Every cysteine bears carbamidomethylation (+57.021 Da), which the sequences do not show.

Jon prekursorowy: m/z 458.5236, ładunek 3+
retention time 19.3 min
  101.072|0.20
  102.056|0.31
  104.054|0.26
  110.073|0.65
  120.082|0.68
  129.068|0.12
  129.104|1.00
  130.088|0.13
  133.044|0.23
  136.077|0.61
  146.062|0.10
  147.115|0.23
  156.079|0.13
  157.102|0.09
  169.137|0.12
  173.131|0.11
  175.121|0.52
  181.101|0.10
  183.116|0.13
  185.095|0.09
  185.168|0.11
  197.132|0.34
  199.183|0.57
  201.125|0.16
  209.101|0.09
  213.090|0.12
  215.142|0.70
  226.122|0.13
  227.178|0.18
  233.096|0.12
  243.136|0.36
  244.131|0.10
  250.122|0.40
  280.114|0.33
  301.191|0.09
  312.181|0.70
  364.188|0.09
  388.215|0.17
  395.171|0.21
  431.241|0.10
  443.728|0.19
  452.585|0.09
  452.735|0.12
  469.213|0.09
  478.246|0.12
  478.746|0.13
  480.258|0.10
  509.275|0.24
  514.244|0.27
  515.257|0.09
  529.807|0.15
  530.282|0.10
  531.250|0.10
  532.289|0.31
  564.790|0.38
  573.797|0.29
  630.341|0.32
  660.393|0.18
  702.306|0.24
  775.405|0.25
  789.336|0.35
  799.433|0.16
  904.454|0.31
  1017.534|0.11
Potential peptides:
1. NYCFSGMSDHR [0.99]
Mods: only the fixed ones
Monoisotopic mass: 1372.5289 Da
Mass error: +14.6 ppm
Explained intensity: 33%
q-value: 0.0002
Cleavage: one end was not made by the enzyme
Assignments: 104.054 = M immonium | 110.073 = H immonium | 120.082 = F immonium | 133.044 = C(cam) immonium | 136.077 = Y immonium | 175.121 = y1 | 250.122 = a2 | 312.181 = y2 | 395.171 = y7(2+) | 514.244 = y4 | 702.306 = y6 | 789.336 = y7

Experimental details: Material from Homo sapiens was analysed. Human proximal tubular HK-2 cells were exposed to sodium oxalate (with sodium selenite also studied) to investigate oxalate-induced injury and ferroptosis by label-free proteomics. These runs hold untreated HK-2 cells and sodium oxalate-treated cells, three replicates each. The sample: strain: HK-2; material: cells. Digestion was done with trypsin. Precursors were fragmented using HCD; instrument: Q Exactive.